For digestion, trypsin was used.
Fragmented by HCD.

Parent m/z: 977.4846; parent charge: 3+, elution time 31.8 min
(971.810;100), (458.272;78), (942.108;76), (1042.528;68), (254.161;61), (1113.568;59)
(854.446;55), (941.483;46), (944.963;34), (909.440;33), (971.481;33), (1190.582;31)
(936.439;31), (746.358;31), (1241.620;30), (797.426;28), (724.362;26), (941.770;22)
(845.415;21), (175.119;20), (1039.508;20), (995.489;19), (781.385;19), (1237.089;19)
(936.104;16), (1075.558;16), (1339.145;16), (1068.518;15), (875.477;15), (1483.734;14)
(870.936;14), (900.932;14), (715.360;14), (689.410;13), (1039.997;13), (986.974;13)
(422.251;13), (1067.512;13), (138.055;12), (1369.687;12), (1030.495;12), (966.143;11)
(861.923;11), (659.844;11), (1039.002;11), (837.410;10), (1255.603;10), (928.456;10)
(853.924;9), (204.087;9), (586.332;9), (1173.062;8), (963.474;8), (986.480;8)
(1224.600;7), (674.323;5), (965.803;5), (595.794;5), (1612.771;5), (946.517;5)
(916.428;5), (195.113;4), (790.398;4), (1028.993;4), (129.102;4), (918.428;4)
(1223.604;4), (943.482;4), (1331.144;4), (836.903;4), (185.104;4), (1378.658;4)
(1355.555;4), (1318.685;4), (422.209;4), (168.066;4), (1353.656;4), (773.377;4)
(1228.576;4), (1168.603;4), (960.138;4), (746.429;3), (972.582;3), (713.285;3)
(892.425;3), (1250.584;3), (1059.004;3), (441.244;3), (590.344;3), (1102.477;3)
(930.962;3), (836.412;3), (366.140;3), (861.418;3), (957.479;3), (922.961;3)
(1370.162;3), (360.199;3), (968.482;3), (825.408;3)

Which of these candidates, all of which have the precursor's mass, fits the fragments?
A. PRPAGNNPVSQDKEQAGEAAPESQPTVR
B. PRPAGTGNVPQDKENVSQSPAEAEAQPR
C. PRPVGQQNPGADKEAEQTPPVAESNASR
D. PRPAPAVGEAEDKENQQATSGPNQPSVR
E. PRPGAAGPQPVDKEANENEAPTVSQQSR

The answer is D.

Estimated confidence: 0.99
What each peak is:
mz,ion
175.119,y1
458.272,y4
586.332,y5
797.426,y7
854.446,y8
941.483,y9
1042.528,y10
1113.568,y11
1241.620,y12
1369.687,y13
1483.734,y14
1612.771,y15
870.936,y16^2
928.456,y17^2
1339.145,y26^2
254.161,b2
422.251,b4
590.344,b6
689.410,b7
746.429,b8
875.477,b9
946.517,b10
1075.558,b11
1190.582,b12
595.794,b12^2
1318.685,b13
659.844,b13^2
724.362,b14^2
781.385,b15^2
845.415,b16^2
909.440,b17^2
944.963,b18^2
995.489,b19^2
1039.002,b20^2
1067.512,b21^2
1173.062,b23^2
1237.089,b24^2
1378.658,b27^2
441.244,y4-17
1223.604,y12-18
1224.600,y12-17
861.923,y16-18^2
715.360,b14-18^2
836.412,b16-18^2
836.903,b16-17^2
900.932,b17-17^2
986.480,b19-18^2
986.974,b19-17^2
1030.495,b20-17^2
1059.004,b21-17^2
1228.576,b24-17^2
1370.162,b27-17^2
971.481,p-18^3
971.810,p-17^3
1039.508,b20^2+i